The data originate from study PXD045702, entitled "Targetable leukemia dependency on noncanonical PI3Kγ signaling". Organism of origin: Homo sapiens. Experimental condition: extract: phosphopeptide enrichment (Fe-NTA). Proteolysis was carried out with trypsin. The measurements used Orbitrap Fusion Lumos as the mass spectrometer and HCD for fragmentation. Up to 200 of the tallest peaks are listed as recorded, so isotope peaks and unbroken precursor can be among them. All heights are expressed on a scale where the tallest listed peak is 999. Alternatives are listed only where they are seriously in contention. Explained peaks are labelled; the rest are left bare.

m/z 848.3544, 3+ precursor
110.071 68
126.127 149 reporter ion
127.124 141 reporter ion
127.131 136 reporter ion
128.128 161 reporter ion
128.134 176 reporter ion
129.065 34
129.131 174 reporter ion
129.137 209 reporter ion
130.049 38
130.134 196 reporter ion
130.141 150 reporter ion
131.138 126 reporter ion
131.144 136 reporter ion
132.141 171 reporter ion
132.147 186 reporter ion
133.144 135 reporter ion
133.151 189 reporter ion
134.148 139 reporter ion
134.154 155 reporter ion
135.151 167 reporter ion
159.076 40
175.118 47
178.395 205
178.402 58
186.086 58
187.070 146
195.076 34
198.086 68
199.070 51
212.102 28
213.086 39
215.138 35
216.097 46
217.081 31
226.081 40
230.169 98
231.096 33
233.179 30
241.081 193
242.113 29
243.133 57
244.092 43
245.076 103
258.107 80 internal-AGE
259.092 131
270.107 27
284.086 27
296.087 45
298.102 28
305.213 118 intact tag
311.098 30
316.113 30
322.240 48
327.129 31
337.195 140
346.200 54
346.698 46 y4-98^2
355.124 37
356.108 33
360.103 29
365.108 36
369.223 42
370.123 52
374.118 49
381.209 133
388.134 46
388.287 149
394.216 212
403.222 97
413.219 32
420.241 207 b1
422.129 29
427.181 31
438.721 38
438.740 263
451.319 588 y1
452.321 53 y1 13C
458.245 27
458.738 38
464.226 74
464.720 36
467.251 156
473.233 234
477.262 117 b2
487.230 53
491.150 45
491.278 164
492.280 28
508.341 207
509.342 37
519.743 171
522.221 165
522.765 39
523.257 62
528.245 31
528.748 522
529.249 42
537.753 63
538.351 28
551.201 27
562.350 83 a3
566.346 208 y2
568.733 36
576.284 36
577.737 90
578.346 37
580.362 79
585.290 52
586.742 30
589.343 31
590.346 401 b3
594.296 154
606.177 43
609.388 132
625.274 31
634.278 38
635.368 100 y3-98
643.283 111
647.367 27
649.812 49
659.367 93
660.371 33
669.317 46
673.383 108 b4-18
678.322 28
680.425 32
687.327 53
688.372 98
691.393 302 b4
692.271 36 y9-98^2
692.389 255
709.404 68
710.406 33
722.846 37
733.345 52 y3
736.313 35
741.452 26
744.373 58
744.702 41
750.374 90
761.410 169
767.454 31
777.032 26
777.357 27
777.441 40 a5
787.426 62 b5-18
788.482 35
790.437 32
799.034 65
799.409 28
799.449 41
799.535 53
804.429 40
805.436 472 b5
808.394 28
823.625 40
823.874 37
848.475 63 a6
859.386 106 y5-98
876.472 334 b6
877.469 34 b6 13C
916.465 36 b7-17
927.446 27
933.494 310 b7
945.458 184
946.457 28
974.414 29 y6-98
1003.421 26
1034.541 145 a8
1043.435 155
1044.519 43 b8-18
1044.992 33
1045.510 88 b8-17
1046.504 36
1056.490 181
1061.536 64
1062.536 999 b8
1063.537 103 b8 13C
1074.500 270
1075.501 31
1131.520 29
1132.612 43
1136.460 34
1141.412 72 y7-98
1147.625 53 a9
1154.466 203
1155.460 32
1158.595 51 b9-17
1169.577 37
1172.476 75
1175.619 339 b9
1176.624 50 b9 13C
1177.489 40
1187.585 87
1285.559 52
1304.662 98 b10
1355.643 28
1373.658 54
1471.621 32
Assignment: [TMTpro]-DGLTNAGELES[Phospho]DS[Phospho]GS[Phospho]DK[TMTpro] (very likely, 95%)
Mods: a TMTpro tag on the N-terminus, phosphorylation on S11, phosphorylation on S13, phosphorylation on S15 and a TMTpro tag on K17
Monoisotopic mass: 2542.0412 Da
Protein match: Polycomb complex protein BMI-1 (BMI1, P35226)
Location: 241-257